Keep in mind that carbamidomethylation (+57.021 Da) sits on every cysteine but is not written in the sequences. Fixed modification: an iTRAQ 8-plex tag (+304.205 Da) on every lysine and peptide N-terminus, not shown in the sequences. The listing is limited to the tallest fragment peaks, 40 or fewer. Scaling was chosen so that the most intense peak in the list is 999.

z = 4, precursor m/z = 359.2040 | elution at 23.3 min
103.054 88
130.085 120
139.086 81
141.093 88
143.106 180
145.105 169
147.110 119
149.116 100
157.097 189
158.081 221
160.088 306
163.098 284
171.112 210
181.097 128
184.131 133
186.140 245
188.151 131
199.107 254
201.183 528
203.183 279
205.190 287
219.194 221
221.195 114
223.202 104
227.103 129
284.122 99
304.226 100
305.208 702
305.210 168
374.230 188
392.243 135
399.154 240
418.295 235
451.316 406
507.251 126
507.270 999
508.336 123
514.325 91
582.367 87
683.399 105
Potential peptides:
1. SDFPTMK (confidence 0.99)
Modifications: only the fixed ones
Elemental formula: C50[13C]14H104N14[15N]2O18S
Mass error: +1.6 ppm
Protein: Lactoylglutathione lyase (GLO1, A0ABI7ZTF7)
Position in protein: 61-67
Species: Felis catus
Measured neutral mass: 1432.787 Da
Stretches of unproven order: F3-P4, T5-M6
Fragment annotation: whole tag (305.210); b1 (392.243); y1 (451.316); b2 (507.270); y3 (683.399)

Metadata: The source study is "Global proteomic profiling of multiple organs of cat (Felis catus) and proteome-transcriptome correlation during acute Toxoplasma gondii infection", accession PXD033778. The sample originates from Felis catus. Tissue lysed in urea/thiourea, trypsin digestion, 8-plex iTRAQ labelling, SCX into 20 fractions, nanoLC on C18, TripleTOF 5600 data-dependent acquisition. Digestion enzyme: trypsin. The experiment used TripleTOF 5600 as its mass spectrometer.